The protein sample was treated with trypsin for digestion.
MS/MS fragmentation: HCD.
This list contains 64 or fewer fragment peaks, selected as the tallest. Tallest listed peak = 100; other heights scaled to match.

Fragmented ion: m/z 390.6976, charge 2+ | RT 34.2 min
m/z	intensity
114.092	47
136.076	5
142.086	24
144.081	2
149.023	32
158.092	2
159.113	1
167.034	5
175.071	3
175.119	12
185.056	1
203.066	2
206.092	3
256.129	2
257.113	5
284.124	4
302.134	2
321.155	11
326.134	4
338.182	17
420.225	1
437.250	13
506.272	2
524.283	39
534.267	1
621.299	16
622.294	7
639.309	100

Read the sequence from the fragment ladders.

A neutral mass of 779.381 Da follows from the precursor at m/z 390.6976 with charge 2+.

y fragments, read from the C-terminus, starting with one water and one proton (19.018):
y1 175.119: +156.101 = R
y2 338.182: +163.063 = Y
y3 437.250: +99.068 = V
y4 524.283: +87.033 = S
y5 639.309: +115.026 = D
Intact peptide (MH+) less the final y ion: 141.08 = V with the terminal +42.01

b series, N-terminal end first, starting from the mass of a proton (1.007):
b1 142.086: +141.079 = V with the terminal +42.01
b2 257.113: +115.027 = D

It matches [Acetyl]-VDSVYR, which is 779.381 Da by calculation.

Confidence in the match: near certain
Matched peaks: 114.09 = a1+; 136.08 = immonium Y; 142.09 = b1+; 158.09 = y1-NH3+; 175.07 = internal DS-CO; 175.12 = y1+; 185.06 = internal DS-H2O; 203.07 = internal DS; 257.11 = b2+; 284.12 = internal DSV-H2O; 302.13 = internal DSV; 321.16 = y2-NH3+; 326.13 = b3-H2O+; 338.18 = y2+; 420.23 = y3-NH3+; 437.25 = y3+; 506.27 = y4-H2O+; 524.28 = y4+; 621.30 = y5-H2O+; 639.31 = y5+